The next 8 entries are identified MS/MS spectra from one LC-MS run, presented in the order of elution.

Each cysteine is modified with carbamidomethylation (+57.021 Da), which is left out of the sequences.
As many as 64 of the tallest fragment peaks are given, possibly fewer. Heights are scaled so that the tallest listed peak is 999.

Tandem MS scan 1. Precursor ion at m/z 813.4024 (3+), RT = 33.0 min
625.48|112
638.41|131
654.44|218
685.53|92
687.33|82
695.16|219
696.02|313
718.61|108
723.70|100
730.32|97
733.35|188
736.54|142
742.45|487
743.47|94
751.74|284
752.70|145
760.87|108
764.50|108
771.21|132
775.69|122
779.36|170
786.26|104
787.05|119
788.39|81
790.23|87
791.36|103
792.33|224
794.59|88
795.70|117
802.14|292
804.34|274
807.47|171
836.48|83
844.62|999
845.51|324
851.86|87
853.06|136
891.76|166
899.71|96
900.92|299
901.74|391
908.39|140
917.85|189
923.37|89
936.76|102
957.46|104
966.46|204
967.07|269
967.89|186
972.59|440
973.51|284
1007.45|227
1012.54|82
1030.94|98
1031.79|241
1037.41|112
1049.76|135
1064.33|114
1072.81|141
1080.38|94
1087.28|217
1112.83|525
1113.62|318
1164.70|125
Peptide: LTYEMIGQINSHM[Oxidation]SVLEDITK
Confidence in the match: 90%
Modifications: oxidation on M13
Bond coverage: 4 of 20
Order not fixed by the main ion series: L1-T2, Y3-E4, G7-K21
Explained peaks:
625.48|112 unknown
638.41|131 y11²⁺ or b5
654.44|218 unknown
685.53|92 unknown
687.33|82 unknown
695.16|219 unknown
696.02|313 unknown
718.61|108 unknown
723.70|100 unknown
730.32|97 unknown
733.35|188 unknown
736.54|142 unknown
742.45|487 y19³⁺
743.47|94 unknown
751.74|284 unknown
752.70|145 unknown
760.87|108 unknown
764.50|108 unknown
771.21|132 unknown
775.69|122 unknown
779.36|170 unknown
786.26|104 unknown
787.05|119 unknown
788.39|81 unknown
790.23|87 unknown
791.36|103 unknown
792.33|224 unknown
794.59|88 unknown
795.70|117 unknown
802.14|292 unknown
804.34|274 unknown
807.47|171 unknown
836.48|83 unknown
844.62|999 y15²⁺
845.51|324 unknown
851.86|87 unknown
853.06|136 unknown
891.76|166 unknown
899.71|96 unknown
900.92|299 y16²⁺
901.74|391 unknown
908.39|140 unknown
917.85|189 unknown
923.37|89 unknown
936.76|102 unknown
957.46|104 unknown
966.46|204 y17²⁺
967.07|269 unknown
967.89|186 unknown
972.59|440 unknown
973.51|284 unknown
1007.45|227 unknown
1012.54|82 unknown
1030.94|98 unknown
1031.79|241 unknown
1037.41|112 unknown
1049.76|135 unknown
1064.33|114 unknown
1072.81|141 unknown
1080.38|94 unknown
1087.28|217 unknown
1112.83|525 y19²⁺
1113.62|318 unknown
1164.70|125 unknown

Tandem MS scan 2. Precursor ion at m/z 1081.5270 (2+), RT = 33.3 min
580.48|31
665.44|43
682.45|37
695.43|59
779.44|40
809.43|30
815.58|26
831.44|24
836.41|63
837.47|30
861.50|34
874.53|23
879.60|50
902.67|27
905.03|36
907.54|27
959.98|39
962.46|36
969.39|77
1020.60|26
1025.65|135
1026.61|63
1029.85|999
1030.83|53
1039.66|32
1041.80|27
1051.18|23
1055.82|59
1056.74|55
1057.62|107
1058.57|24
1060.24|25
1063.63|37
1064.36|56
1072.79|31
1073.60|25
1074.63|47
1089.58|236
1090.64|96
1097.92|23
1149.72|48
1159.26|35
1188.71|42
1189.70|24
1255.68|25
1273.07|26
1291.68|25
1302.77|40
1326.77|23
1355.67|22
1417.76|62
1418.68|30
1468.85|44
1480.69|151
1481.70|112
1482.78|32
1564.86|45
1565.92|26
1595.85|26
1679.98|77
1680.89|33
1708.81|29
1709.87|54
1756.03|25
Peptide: LNLINNPSFELAGDSDMSPK
Confidence in the match: 90%
Modifications: none
Bond coverage: 5 of 19
Order not fixed by the main ion series: L1-I4, P7-E10, G13-K20
Explained peaks:
580.48|31 unknown
665.44|43 b6-NH3
682.45|37 b6
695.43|59 unknown
779.44|40 unknown
809.43|30 unknown
815.58|26 unknown
831.44|24 unknown
836.41|63 y8
837.47|30 y8 iso1
861.50|34 unknown
874.53|23 unknown
879.60|50 unknown
902.67|27 unknown
905.03|36 unknown
907.54|27 y9
959.98|39 unknown
962.46|36 unknown
969.39|77 unknown
1020.60|26 y10
1025.65|135 unknown
1026.61|63 unknown
1029.85|999 unknown
1030.83|53 unknown
1039.66|32 unknown
1041.80|27 unknown
1051.18|23 unknown
1055.82|59 unknown
1056.74|55 unknown
1057.62|107 unknown
1058.57|24 unknown
1060.24|25 unknown
1063.63|37 unknown
1064.36|56 unknown
1072.79|31 unknown
1073.60|25 unknown
1074.63|47 unknown
1089.58|236 unknown
1090.64|96 unknown
1097.92|23 unknown
1149.72|48 unknown
1159.26|35 unknown
1188.71|42 unknown
1189.70|24 unknown
1255.68|25 b11
1273.07|26 unknown
1291.68|25 unknown
1302.77|40 unknown
1326.77|23 b12
1355.67|22 unknown
1417.76|62 unknown
1418.68|30 unknown
1468.85|44 unknown
1480.69|151 y14
1481.70|112 y14 iso1
1482.78|32 unknown
1564.86|45 unknown
1565.92|26 unknown
1595.85|26 unknown
1679.98|77 unknown
1680.89|33 unknown
1708.81|29 y16
1709.87|54 unknown
1756.03|25 unknown

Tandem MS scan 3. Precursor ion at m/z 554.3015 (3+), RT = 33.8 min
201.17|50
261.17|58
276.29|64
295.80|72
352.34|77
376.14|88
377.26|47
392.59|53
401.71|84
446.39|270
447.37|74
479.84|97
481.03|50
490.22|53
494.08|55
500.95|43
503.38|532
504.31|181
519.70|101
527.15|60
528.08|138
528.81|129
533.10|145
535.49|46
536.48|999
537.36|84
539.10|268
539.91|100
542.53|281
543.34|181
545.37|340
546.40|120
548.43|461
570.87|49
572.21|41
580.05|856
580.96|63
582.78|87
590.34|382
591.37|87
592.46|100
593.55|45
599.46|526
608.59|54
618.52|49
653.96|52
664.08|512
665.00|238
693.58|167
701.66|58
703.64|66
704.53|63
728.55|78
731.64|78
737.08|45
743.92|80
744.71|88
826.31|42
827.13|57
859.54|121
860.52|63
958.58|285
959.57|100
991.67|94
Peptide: YPDVVDGIVLSGGLTR
Confidence in the match: 99%
Modifications: none
Bond coverage: 9 of 15
Order not fixed by the main ion series: Y1-P2, V4-I8, G13-L14
Explained peaks:
201.17|50 unknown
261.17|58 b2
276.29|64 y2
295.80|72 y6²⁺
352.34|77 y7²⁺
376.14|88 b3
377.26|47 unknown
392.59|53 unknown
401.71|84 y8²⁺
446.39|270 y4
447.37|74 y4 iso1
479.84|97 b9²⁺
481.03|50 unknown
490.22|53 unknown
494.08|55 unknown
500.95|43 unknown
503.38|532 y5
504.31|181 y5 iso1
519.70|101 unknown
527.15|60 unknown
528.08|138 unknown
528.81|129 unknown
533.10|145 unknown
535.49|46 unknown
536.48|999 b10²⁺
537.36|84 unknown
539.10|268 unknown
539.91|100 unknown
542.53|281 unknown
543.34|181 unknown
545.37|340 unknown
546.40|120 unknown
548.43|461 precursor-H2O³⁺
570.87|49 b11-H2O²⁺
572.21|41 unknown
580.05|856 b11²⁺
580.96|63 unknown
582.78|87 unknown
590.34|382 y6
591.37|87 y6 iso1
592.46|100 unknown
593.55|45 unknown
599.46|526 b12-H2O²⁺
608.59|54 b12²⁺
618.52|49 unknown
653.96|52 unknown
664.08|512 unknown
665.00|238 unknown
693.58|167 b14²⁺
701.66|58 unknown
703.64|66 unknown
704.53|63 unknown
728.55|78 unknown
731.64|78 unknown
737.08|45 unknown
743.92|80 b15²⁺
744.71|88 unknown
826.31|42 unknown
827.13|57 unknown
859.54|121 b8
860.52|63 b8 iso1
958.58|285 b9
959.57|100 b9 iso1
991.67|94 unknown

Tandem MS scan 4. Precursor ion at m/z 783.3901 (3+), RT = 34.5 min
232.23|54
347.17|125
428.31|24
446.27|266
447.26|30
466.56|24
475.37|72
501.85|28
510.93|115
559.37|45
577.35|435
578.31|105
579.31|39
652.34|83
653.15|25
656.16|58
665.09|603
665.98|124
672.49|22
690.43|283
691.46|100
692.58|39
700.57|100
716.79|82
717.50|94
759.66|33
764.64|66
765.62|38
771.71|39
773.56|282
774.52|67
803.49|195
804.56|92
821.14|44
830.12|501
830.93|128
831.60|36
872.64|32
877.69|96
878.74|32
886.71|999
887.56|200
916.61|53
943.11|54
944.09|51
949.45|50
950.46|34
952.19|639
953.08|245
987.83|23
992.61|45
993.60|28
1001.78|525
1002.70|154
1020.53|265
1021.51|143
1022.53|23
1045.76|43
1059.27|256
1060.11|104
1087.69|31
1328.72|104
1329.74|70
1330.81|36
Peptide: NHVLSPDGEAPGEEIILMVDGR
Confidence in the match: 99%
Modifications: none
Bond coverage: 11 of 21
Order not fixed by the main ion series: N1-E9, P11-E13
Explained peaks:
232.23|54 y2
347.17|125 y3
428.31|24 y4-H2O
446.27|266 y4
447.26|30 unknown
466.56|24 unknown
475.37|72 b9²⁺
501.85|28 unknown
510.93|115 b10²⁺
559.37|45 unknown
577.35|435 y5
578.31|105 y5 iso1
579.31|39 unknown
652.34|83 b13²⁺
653.15|25 unknown
656.16|58 unknown
665.09|603 y12²⁺
665.98|124 unknown
672.49|22 unknown
690.43|283 y6
691.46|100 y6 iso1
692.58|39 unknown
700.57|100 y13²⁺
716.79|82 b14²⁺
717.50|94 unknown
759.66|33 unknown
764.64|66 unknown
765.62|38 unknown
771.71|39 unknown
773.56|282 b15²⁺
774.52|67 unknown
803.49|195 y7
804.56|92 y7 iso1
821.14|44 unknown
830.12|501 b16²⁺
830.93|128 unknown
831.60|36 unknown
872.64|32 unknown
877.69|96 b17-H2O²⁺
878.74|32 unknown
886.71|999 b17²⁺
887.56|200 unknown
916.61|53 y8
943.11|54 unknown
944.09|51 unknown
949.45|50 b9
950.46|34 b9 iso1
952.19|639 b18²⁺
953.08|245 unknown
987.83|23 unknown
992.61|45 unknown
993.60|28 unknown
1001.78|525 b19²⁺
1002.70|154 unknown
1020.53|265 b10
1021.51|143 b10 iso1
1022.53|23 unknown
1045.76|43 unknown
1059.27|256 b20²⁺
1060.11|104 unknown
1087.69|31 b21²⁺
1328.72|104 y12
1329.74|70 y12 iso1
1330.81|36 unknown

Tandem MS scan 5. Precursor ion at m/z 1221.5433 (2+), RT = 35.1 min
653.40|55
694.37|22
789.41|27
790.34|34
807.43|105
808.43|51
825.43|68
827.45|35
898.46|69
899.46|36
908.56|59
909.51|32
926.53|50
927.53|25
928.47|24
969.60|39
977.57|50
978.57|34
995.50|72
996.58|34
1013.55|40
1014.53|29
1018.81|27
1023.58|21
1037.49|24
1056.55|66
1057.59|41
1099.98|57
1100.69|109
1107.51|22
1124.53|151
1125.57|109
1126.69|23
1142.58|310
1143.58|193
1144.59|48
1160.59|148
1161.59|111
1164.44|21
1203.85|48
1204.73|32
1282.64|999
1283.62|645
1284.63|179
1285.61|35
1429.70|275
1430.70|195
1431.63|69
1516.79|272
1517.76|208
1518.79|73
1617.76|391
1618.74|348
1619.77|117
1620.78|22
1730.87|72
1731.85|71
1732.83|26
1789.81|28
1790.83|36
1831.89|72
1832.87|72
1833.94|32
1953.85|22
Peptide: DQYGFTITSFPESANMYEDVK
Confidence in the match: 99%
Modifications: none
Bond coverage: 9 of 20
Order not fixed by the main ion series: D1-F5, P11-E12, A14-M16, Y17-K21
Explained peaks:
653.40|55 y5
694.37|22 b6-H2O
789.41|27 unknown
790.34|34 unknown
807.43|105 b7-H2O
808.43|51 unknown
825.43|68 b7
827.45|35 unknown
898.46|69 unknown
899.46|36 unknown
908.56|59 b8-H2O
909.51|32 unknown
926.53|50 b8
927.53|25 b8 iso1
928.47|24 unknown
969.60|39 y8
977.57|50 unknown
978.57|34 unknown
995.50|72 b9-H2O
996.58|34 unknown
1013.55|40 b9
1014.53|29 b9 iso1
1018.81|27 unknown
1023.58|21 unknown
1037.49|24 unknown
1056.55|66 y9
1057.59|41 y9 iso1
1099.98|57 unknown
1100.69|109 unknown
1107.51|22 unknown
1124.53|151 unknown
1125.57|109 unknown
1126.69|23 unknown
1142.58|310 b10-H2O
1143.58|193 unknown
1144.59|48 unknown
1160.59|148 b10
1161.59|111 b10 iso1
1164.44|21 unknown
1203.85|48 unknown
1204.73|32 unknown
1282.64|999 y11
1283.62|645 y11 iso1
1284.63|179 unknown
1285.61|35 unknown
1429.70|275 y12
1430.70|195 y12 iso1
1431.63|69 unknown
1516.79|272 y13
1517.76|208 y13 iso1
1518.79|73 unknown
1617.76|391 y14
1618.74|348 y14 iso1
1619.77|117 unknown
1620.78|22 unknown
1730.87|72 y15
1731.85|71 y15 iso1
1732.83|26 unknown
1789.81|28 b16
1790.83|36 b16 iso1
1831.89|72 y16
1832.87|72 y16 iso1
1833.94|32 unknown
1953.85|22 unknown

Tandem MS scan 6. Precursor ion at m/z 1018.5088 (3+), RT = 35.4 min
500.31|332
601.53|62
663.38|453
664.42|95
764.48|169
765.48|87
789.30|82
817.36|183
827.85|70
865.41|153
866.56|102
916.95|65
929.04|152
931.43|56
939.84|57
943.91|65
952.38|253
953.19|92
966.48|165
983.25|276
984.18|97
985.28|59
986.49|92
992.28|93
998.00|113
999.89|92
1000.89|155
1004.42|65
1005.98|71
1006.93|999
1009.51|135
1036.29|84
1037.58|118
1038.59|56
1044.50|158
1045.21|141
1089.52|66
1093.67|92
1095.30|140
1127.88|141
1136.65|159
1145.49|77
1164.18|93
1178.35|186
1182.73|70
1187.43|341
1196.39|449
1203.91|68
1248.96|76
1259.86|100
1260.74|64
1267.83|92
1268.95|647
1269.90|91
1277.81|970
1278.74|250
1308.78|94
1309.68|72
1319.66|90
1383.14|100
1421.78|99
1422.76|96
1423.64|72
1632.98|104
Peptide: RLDQVYDMADTLPLGSGALATTTYPLDR
Confidence in the match: 90%
Modifications: none
Bond coverage: 11 of 27
Order not fixed by the main ion series: R1-L12, P13-S16, P25-L26, D27-R28
Explained peaks:
500.31|332 y4
601.53|62 unknown
663.38|453 y5
664.42|95 y5 iso1
764.48|169 y6
765.48|87 y6 iso1
789.30|82 unknown
817.36|183 y16²⁺
827.85|70 unknown
865.41|153 y7
866.56|102 y7 iso1
916.95|65 b17²⁺
929.04|152 unknown
931.43|56 unknown
939.84|57 unknown
943.91|65 unknown
952.38|253 b18²⁺
953.19|92 unknown
966.48|165 y8
983.25|276 unknown
984.18|97 unknown
985.28|59 unknown
986.49|92 unknown
992.28|93 unknown
998.00|113 unknown
999.89|92 unknown
1000.89|155 unknown
1004.42|65 b8-NH3
1005.98|71 unknown
1006.93|999 unknown
1009.51|135 b19²⁺
1036.29|84 unknown
1037.58|118 y9
1038.59|56 y9 iso1
1044.50|158 b20²⁺
1045.21|141 unknown
1089.52|66 unknown
1093.67|92 unknown
1095.30|140 b21²⁺
1127.88|141 unknown
1136.65|159 b22-H2O²⁺
1145.49|77 b22²⁺
1164.18|93 unknown
1178.35|186 unknown
1182.73|70 unknown
1187.43|341 unknown
1196.39|449 b23²⁺
1203.91|68 unknown
1248.96|76 unknown
1259.86|100 unknown
1260.74|64 unknown
1267.83|92 unknown
1268.95|647 b24-H2O²⁺
1269.90|91 unknown
1277.81|970 b24²⁺
1278.74|250 y12
1308.78|94 unknown
1309.68|72 unknown
1319.66|90 unknown
1383.14|100 b26²⁺
1421.78|99 b12
1422.76|96 unknown
1423.64|72 unknown
1632.98|104 y16

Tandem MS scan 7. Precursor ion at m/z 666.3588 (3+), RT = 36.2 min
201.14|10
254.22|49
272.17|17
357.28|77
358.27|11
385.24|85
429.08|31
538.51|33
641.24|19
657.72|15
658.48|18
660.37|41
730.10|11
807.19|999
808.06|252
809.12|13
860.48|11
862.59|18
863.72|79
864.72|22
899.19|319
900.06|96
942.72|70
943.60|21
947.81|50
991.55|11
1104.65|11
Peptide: LSAIPGLEDIESHIVFEK
Confidence in the match: 90%
Modifications: none
Bond coverage: 4 of 17
Order not fixed by the main ion series: P5-K18
Explained peaks:
201.14|10 b2
254.22|49 b3-H2O
272.17|17 b3
357.28|77 a4
358.27|11 unknown
385.24|85 b4
429.08|31 unknown
538.51|33 y14³⁺
641.24|19 unknown
657.72|15 unknown
658.48|18 unknown
660.37|41 precursor-H2O³⁺
730.10|11 unknown
807.19|999 y14²⁺
808.06|252 unknown
809.12|13 unknown
860.48|11 unknown
862.59|18 unknown
863.72|79 y15²⁺
864.72|22 unknown
899.19|319 y16²⁺
900.06|96 unknown
942.72|70 y17²⁺
943.60|21 unknown
947.81|50 unknown
991.55|11 unknown
1104.65|11 unknown

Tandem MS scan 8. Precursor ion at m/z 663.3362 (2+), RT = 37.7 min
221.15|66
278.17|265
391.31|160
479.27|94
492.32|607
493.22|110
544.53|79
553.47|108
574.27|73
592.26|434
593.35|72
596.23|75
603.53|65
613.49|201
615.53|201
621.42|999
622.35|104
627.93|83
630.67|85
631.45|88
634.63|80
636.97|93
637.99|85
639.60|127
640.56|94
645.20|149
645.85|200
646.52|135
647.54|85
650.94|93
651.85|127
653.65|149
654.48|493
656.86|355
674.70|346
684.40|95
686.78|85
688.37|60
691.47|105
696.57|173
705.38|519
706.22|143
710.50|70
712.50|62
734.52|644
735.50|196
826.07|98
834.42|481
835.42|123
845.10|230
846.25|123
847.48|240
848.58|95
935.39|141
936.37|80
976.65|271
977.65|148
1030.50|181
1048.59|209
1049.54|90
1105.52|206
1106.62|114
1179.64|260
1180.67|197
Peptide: GYEELIETLMK
Confidence in the match: 99%
Modifications: none
Bond coverage: 9 of 10
Order not fixed by the main ion series: G1-Y2
Explained peaks:
221.15|66 b2
278.17|265 y2
391.31|160 y3
479.27|94 b4
492.32|607 y4
493.22|110 y4 iso1
544.53|79 y9-H2O²⁺
553.47|108 y9²⁺
574.27|73 b5-H2O
592.26|434 b5
593.35|72 b5 iso1
596.23|75 unknown
603.53|65 y5-H2O
613.49|201 unknown
615.53|201 unknown
621.42|999 y5
622.35|104 y5 iso1
627.93|83 unknown
630.67|85 unknown
631.45|88 unknown
634.63|80 unknown
636.97|93 unknown
637.99|85 unknown
639.60|127 unknown
640.56|94 unknown
645.20|149 unknown
645.85|200 unknown
646.52|135 unknown
647.54|85 unknown
650.94|93 unknown
651.85|127 unknown
653.65|149 unknown
654.48|493 precursor-H2O²⁺
656.86|355 unknown
674.70|346 unknown
684.40|95 unknown
686.78|85 unknown
688.37|60 b6-NH3
691.47|105 unknown
696.57|173 unknown
705.38|519 b6
706.22|143 b6 iso1
710.50|70 unknown
712.50|62 unknown
734.52|644 y6
735.50|196 y6 iso1
826.07|98 unknown
834.42|481 b7
835.42|123 b7 iso1
845.10|230 unknown
846.25|123 unknown
847.48|240 y7
848.58|95 y7 iso1
935.39|141 b8
936.37|80 b8 iso1
976.65|271 y8
977.65|148 y8 iso1
1030.50|181 b9-H2O
1048.59|209 b9
1049.54|90 b9 iso1
1105.52|206 y9
1106.62|114 y9 iso1
1179.64|260 b10
1180.67|197 b10 iso1

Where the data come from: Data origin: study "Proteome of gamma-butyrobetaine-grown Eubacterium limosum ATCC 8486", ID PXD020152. The biological source of the sample is Eubacterium limosum. Experimental condition: strain: ATCC 8486; genome: CP019962.1; material: cells; treatment: gamma-butyrobetaine as growth substrate; dose: 50 mM; medium: defined anaerobic low salt medium. Digest: trypsin. The spectra were recorded on Orbitrap Fusion. Fragments were measured at unit resolution, so match them within 0.5 m/z.